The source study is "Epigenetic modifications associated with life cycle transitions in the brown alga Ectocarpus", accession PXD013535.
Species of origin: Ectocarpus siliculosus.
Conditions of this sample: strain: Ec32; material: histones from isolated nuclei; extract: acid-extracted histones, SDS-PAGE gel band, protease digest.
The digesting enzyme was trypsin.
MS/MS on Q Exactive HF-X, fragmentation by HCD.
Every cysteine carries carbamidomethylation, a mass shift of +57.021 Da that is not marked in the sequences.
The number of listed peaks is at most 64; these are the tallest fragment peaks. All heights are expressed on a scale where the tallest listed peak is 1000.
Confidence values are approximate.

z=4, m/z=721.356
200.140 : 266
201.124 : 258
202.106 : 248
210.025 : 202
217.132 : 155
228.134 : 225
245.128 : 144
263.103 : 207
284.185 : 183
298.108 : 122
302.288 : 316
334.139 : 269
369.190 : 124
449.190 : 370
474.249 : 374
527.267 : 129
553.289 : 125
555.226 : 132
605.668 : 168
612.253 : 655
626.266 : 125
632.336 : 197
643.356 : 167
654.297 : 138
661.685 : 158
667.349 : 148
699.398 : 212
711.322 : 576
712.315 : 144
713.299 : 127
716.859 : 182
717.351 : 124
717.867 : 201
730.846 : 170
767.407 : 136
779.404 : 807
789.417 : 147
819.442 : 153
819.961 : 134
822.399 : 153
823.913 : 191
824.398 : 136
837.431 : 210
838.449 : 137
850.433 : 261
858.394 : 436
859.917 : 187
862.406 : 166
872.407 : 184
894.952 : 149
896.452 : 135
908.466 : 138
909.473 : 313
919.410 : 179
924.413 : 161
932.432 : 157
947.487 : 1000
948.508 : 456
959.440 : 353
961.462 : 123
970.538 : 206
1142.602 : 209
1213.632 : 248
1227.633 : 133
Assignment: AAMM(ox)GITGLVTHNFLTGGM(ox)PAFEQISR, low; else AAM(ox)MGITGLVTHNFLTGGM(ox)PAFEQISR, very low
The doubt is over which residue is modified.
Organism: Ectocarpus siliculosus
Marked peaks (best match): 632.336: y5+, 779.404: y6+, 850.433: y7+, 947.487: y8+, 474.249: y8++, 961.462: y17++, 862.406: b9+, 730.846: b14++, 894.952: b18++, 245.128: y2-NH3+, 959.440: b19-H2O++, 716.859: precursor-H2O++++, 449.190: int MM(ox)GI